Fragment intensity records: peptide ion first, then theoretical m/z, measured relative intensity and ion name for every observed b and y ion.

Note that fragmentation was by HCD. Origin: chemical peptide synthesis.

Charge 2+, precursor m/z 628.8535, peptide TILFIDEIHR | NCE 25
	175.119 -> 105 y1
	215.139 -> 857 b2
	312.178 -> 104 y2
	328.223 -> 423 b3
	335.169 -> 3 y5²⁺
	391.711 -> 56 y6²⁺
	425.262 -> 57 y3
	465.246 -> 179 y7²⁺
	475.292 -> 157 b4
	521.788 -> 1000 y8²⁺
	554.305 -> 130 y4
	578.330 -> 62 y9²⁺
	588.376 -> 28 b5
	669.331 -> 457 y5
	703.403 -> 17 b6
	782.416 -> 563 y6
	832.445 -> 20 b7
	929.484 -> 741 y7
	945.529 -> 8 b8
	1042.568 -> 748 y8
	1082.588 -> 31 b9
	1155.652 -> 3 y9

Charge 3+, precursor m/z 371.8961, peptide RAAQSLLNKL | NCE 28
	132.102 -> 1000 y1
	214.124 -> 82 b4²⁺
	260.197 -> 446 y2
	299.183 -> 541 b3
	374.240 -> 445 y3
	427.241 -> 498 b4
	487.324 -> 562 y4
	514.273 -> 916 b5
	600.408 -> 87 y5
	627.357 -> 141 b6

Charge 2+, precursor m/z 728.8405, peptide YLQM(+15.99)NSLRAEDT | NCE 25
	120.066 -> 68 y1
	235.092 -> 244 y2
	277.155 -> 340 b2
	364.135 -> 55 y3
	405.213 -> 287 b3
	435.172 -> 96 y4
	511.758 -> 79 b8²⁺
	526.737 -> 22 y9²⁺
	547.277 -> 168 b9²⁺
	552.249 -> 124 b4
	590.767 -> 1000 y10²⁺
	591.273 -> 657 y5
	611.798 -> 559 b10²⁺
	647.309 -> 262 y11²⁺
	666.292 -> 76 b5
	669.311 -> 800 b11²⁺
	704.357 -> 184 y6
	753.324 -> 57 b6
	791.389 -> 248 y7
	866.408 -> 53 b7
	905.432 -> 411 y8
	1022.509 -> 195 b8
	1052.468 -> 635 y9
	1093.546 -> 129 b9
	1180.526 -> 509 y10
	1222.589 -> 147 b10
	1293.610 -> 47 y11
	1337.615 -> 24 b11

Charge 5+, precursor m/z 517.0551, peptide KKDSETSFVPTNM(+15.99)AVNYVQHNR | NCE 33
	129.102 -> 468 b2²⁺
	175.119 -> 255 y1
	213.614 -> 42 y3²⁺
	257.197 -> 74 b2
	277.643 -> 45 y4²⁺
	289.162 -> 265 y2
	327.178 -> 98 y5²⁺
	345.177 -> 51 b6²⁺
	372.224 -> 44 b3
	388.693 -> 75 b7²⁺
	408.709 -> 213 y6²⁺
	426.221 -> 669 y3
	462.227 -> 319 b8²⁺
	465.731 -> 542 y7²⁺
	511.761 -> 395 b9²⁺
	515.265 -> 555 y8²⁺
	520.584 -> 126 y13³⁺
	550.783 -> 578 y9²⁺
	554.279 -> 1000 y4
	560.288 -> 100 b10²⁺
	588.299 -> 130 b5
	610.812 -> 66 b11²⁺
	624.301 -> 171 y10²⁺
	653.348 -> 627 y5
	667.833 -> 112 b12²⁺
	681.323 -> 166 y11²⁺
	689.346 -> 146 b6
	719.349 -> 79 b19³⁺
	731.846 -> 88 y12²⁺
	741.351 -> 59 b13²⁺
	776.378 -> 156 b7
	780.373 -> 61 y13²⁺
	816.411 -> 260 y6
	923.447 -> 363 b8
	930.454 -> 488 y7
	1022.515 -> 339 b9
	1029.522 -> 118 y8
	1100.560 -> 70 y9

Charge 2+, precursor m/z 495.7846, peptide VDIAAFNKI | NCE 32
	132.102 -> 572 y1
	215.103 -> 788 b2
	260.197 -> 408 y2
	328.187 -> 247 b3
	374.240 -> 353 y3
	399.224 -> 116 b4
	521.308 -> 278 y4
	592.345 -> 625 y5
	663.382 -> 1000 y6
	776.466 -> 427 y7
	859.467 -> 142 b8
	891.493 -> 412 y8